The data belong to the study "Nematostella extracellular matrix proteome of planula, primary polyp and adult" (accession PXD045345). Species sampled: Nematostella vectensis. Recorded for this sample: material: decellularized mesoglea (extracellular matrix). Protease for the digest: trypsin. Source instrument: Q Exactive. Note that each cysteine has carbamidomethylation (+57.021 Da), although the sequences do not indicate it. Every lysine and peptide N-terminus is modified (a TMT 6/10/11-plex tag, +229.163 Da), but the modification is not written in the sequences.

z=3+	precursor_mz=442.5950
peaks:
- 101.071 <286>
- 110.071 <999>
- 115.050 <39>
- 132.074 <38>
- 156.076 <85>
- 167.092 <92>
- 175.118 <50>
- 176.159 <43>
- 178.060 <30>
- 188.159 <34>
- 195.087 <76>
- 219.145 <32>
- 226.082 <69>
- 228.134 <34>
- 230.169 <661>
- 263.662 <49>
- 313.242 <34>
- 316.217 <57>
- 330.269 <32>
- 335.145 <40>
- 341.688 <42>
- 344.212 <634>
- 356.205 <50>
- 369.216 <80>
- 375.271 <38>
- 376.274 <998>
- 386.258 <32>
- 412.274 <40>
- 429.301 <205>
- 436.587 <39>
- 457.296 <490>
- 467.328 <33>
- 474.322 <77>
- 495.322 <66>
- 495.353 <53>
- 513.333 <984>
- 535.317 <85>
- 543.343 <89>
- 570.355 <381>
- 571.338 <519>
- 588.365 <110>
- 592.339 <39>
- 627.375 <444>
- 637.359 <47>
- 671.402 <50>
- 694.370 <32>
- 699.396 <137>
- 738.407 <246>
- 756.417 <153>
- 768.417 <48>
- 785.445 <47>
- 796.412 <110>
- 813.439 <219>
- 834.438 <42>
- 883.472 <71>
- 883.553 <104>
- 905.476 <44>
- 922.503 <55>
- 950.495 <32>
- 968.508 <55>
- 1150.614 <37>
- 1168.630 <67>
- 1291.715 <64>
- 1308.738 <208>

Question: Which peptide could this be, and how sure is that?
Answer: NLNQGGHK
Certainty: very strong, 99%

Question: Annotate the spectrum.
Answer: 101.071: imm. Q; 110.071: imm. H; 115.050: int GG; 167.092: int GH-CO; 195.087: int GH; 228.134: int LN; 230.169: tag ion; 316.217: a1; 344.212: b1; 376.274: y1; 429.301: a2; 436.587: parent-H2O+++; 457.296: b2; 495.322: y2-H2O; 513.333: y2; 543.343: a3; 570.355: y3; 571.338: b3; 627.375: y4; 671.402: a4; 699.396: b4; 738.407: b5-H2O; 756.417: b5; 785.445: a6; 796.412: b6-NH3; 813.439: b6; 922.503: a7; 950.495: b7

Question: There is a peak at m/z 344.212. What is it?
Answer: Ion b1 is the peak at m/z 344.212: the first residue (N), charge 1+.

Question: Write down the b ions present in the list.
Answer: b1, b2, b3, b4, b5, b6 and b7.

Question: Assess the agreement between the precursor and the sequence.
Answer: The deviation from the calculated m/z of 442.5945 is +1.1 ppm.